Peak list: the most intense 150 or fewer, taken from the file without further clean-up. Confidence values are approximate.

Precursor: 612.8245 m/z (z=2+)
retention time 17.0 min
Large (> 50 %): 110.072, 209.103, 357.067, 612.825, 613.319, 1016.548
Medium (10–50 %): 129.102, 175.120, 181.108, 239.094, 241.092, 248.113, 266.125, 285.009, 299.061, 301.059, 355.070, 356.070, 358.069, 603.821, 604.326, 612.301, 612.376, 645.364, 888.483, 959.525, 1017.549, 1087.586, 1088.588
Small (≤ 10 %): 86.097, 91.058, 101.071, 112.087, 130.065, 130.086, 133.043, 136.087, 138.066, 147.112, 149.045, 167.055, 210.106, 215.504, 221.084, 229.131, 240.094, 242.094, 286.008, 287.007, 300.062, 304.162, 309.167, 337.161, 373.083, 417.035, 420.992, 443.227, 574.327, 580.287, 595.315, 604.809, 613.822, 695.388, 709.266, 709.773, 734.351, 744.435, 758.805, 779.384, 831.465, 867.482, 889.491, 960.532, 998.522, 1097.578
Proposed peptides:
  HAGAGSVAGAVTAR: 0.99
Modified residues: none | Intensity explained: 58% | Bonds covered: 10 of 13 | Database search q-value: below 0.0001 | Protein's organism: Frankia alni
Annotated peaks: imm. H at 110.072 | imm. R-NH3 at 112.087 | y1 at 175.120 | a2 at 181.108 | b2 at 209.103 | b2 iso1 at 210.106 | y2-NH3 at 229.131 | b3-H2O at 248.113 | b3 at 266.125 | a4 at 309.167 | b4 at 337.161 | y6 at 574.327 | b7 at 580.287 | precursor-H2O²⁺ at 603.821 | precursor-H2O²⁺ iso1 at 604.326 | precursor²⁺ at 612.825 | y7 at 645.364 | y8 at 744.435 | b10 at 779.384 | y9 at 831.465 | y10 at 888.483 | y10 iso1 at 889.491 | y11 at 959.525 | y11 iso1 at 960.532 | y12-H2O at 998.522 | y12 at 1016.548 | y12 iso1 at 1017.549 | y13 at 1087.586 | y13 iso1 at 1088.588

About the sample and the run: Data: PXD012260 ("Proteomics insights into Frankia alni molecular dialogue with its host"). The sample comes from Frankia alni ACN14a. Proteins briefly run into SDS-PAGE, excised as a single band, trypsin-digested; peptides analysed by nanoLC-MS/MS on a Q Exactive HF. The sample: strain: ACN14a. Proteins were digested with trypsin.